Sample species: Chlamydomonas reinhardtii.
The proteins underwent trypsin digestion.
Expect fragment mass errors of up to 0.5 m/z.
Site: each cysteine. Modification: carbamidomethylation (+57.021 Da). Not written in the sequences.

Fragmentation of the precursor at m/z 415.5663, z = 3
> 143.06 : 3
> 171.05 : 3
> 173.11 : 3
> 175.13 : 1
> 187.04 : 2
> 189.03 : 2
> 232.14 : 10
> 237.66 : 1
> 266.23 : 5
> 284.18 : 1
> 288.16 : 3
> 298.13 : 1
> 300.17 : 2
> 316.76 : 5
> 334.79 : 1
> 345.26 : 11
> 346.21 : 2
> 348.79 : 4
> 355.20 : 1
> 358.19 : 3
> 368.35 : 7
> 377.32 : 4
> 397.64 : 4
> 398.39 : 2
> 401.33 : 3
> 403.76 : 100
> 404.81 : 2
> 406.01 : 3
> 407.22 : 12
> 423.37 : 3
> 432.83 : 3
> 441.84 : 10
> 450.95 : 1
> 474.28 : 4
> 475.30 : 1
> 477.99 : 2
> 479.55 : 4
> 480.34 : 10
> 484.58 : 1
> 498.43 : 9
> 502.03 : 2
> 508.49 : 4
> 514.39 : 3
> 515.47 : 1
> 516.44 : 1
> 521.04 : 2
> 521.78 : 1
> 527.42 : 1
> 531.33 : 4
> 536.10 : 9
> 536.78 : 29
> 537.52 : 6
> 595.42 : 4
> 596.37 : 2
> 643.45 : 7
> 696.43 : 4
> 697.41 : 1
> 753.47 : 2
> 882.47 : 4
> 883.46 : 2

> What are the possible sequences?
{"EIKLETGEIGR": "firm, 99%"}

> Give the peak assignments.
173.11 is y3^2, 232.14 is y2, 266.23 is y5^2, 316.76 is y6^2, 345.26 is y3, 441.84 is b8-H2O^2, 474.28 is y4, 475.30 is y4 isotope, 498.43 is b9-H2O^2, 531.33 is y5, 536.10 is b10^2, 595.42 is b5-H2O, 596.37 is b5-H2O isotope, 696.43 is b6-H2O, 697.41 is b6-H2O isotope, 882.47 is b8-H2O

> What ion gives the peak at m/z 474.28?
mz=474.28; ion=y4; description=the last 4 residues (EIGR), charge 1+

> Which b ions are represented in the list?
b10.

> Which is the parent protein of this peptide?
polyribonucleotide nucleotidyltransferase (PNP, Q1G2Y1), residues 96 to 106 (shared; other genes: 1).

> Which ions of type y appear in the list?
y2, y3, y4, y5 and y6.